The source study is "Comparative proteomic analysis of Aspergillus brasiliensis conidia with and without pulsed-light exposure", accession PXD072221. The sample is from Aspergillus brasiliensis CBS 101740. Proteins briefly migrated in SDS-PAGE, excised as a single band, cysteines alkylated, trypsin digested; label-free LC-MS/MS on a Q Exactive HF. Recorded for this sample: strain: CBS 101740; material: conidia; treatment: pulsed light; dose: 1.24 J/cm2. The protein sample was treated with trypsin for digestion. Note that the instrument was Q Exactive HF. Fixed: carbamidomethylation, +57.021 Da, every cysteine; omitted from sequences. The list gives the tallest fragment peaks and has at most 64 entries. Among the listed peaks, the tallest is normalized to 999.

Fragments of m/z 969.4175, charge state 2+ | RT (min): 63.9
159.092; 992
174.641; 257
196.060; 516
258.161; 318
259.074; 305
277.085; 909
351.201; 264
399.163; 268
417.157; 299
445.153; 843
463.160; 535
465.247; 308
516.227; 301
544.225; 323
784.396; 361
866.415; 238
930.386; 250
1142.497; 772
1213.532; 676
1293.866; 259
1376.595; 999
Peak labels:
351.201,y3 +GFK
465.247,y4 +N
784.396,y7 +GYV
1142.497,y11
1213.532,y12 +A
1376.595,y13 +Y
277.085,b2 +EM(ox)
463.160,b3 +W
259.074,b2-H2O
399.163,b3-CH4SO
445.153,b3-H2O
544.225,b4-H2O
159.092,imm W
Assignment: EM(ox)WVYAGDGEGYVNGFK
Estimated confidence: 0.90
Modifications: oxidation on M2 | Monoisotopic mass: 1936.8302 Da | Precursor mass error: -5.0 ppm | Measured neutral mass: 1936.820 Da | Order not fixed by the main ion series: E1-M2, G7-E10, G11-V13, G15-K17